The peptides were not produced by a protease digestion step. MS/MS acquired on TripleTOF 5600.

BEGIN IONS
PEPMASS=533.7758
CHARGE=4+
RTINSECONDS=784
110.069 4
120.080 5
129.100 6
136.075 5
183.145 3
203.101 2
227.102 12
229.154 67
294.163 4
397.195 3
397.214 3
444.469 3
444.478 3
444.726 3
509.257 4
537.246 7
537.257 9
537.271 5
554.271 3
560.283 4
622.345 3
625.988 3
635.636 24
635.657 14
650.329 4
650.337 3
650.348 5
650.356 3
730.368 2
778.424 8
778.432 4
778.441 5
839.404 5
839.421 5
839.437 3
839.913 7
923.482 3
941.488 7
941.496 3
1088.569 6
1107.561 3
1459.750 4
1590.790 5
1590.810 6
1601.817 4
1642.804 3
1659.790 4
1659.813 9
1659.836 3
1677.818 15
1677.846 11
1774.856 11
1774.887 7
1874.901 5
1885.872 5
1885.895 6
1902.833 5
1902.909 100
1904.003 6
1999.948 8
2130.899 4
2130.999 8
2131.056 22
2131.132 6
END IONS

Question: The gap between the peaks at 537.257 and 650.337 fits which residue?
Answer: gap=113.080; residue=leucine or isoleucine (L/I); residue mass=113.084

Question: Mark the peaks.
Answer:
ion	m/z
y2	229.154
b13	1677.818
b14	1774.856
b4	537.257
b13-H2O	1659.813
b13++ 13C	839.913
b15-H2O	1885.895
b8	1088.569
Y immonium	136.075
F immonium	120.080
b13++	839.404
b12	1590.790
a4	509.257
b11	1459.750
b2	294.163
b6	778.432
H immonium	110.069
b7	941.496
b5	650.337
b7-H2O	923.482
a5	622.345
b11++	730.368

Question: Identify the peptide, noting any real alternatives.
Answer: HRNELKYFKDQMSPEPI
Probability: 99%

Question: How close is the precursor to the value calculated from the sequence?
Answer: The theoretical m/z is 533.7703, which gives an error of +10.3 ppm.

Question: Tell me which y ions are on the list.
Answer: y2.